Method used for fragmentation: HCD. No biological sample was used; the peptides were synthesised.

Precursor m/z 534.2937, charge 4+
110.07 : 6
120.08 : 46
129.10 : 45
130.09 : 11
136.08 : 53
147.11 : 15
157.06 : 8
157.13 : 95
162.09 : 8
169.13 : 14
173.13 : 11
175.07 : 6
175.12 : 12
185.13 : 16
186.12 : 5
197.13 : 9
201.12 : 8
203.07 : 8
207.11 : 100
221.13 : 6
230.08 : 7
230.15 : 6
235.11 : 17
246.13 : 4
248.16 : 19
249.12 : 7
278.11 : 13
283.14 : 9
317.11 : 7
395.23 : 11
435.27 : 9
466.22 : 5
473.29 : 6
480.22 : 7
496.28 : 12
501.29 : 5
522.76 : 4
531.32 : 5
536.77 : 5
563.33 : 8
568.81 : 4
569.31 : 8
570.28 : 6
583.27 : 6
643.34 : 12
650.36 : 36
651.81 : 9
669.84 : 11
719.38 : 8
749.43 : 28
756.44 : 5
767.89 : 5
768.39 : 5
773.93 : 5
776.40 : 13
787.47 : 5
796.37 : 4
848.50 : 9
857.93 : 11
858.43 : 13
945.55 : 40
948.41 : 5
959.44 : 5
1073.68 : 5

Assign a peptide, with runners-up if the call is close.
LSDNMC(cam)LKVKPVVSQFLR 0.99

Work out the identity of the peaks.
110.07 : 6 ?
120.08 : 46 imm(F)
129.10 : 45 ?
130.09 : 11 ?
136.08 : 53 ?
147.11 : 15 ?
157.06 : 8 ?
157.13 : 95 ?
162.09 : 8 ?
169.13 : 14 ?
173.13 : 11 a2
175.07 : 6 ?
175.12 : 12 y1
185.13 : 16 ?
186.12 : 5 ?
197.13 : 9 ?
201.12 : 8 b2
203.07 : 8 ?
207.11 : 100 ?
221.13 : 6 ?
230.08 : 7 ?
230.15 : 6 ?
235.11 : 17 ?
246.13 : 4 ?
248.16 : 19 ?
249.12 : 7 ?
278.11 : 13 ?
283.14 : 9 ?
317.11 : 7 int SDN
395.23 : 11 ?
435.27 : 9 y3
466.22 : 5 ?
473.29 : 6 ?
480.22 : 7 ?
496.28 : 12 ?
501.29 : 5 int C(cam)LKV
522.76 : 4 ?
531.32 : 5 ?
536.77 : 5 ?
563.33 : 8 y4
568.81 : 4 ?
569.31 : 8 ?
570.28 : 6 ?
583.27 : 6 ?
643.34 : 12 ?
650.36 : 36 y5
651.81 : 9 ?
669.84 : 11 ?
719.38 : 8 ?
749.43 : 28 y6
756.44 : 5 ?
767.89 : 5 ?
768.39 : 5 ?
773.93 : 5 ?
776.40 : 13 ?
787.47 : 5 y13++
796.37 : 4 ?
848.50 : 9 y7
857.93 : 11 ?
858.43 : 13 ?
945.55 : 40 y8
948.41 : 5 ?
959.44 : 5 ?
1073.68 : 5 ?

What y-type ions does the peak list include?
y1, y3, y4, y5, y6, y7, y8 and y13.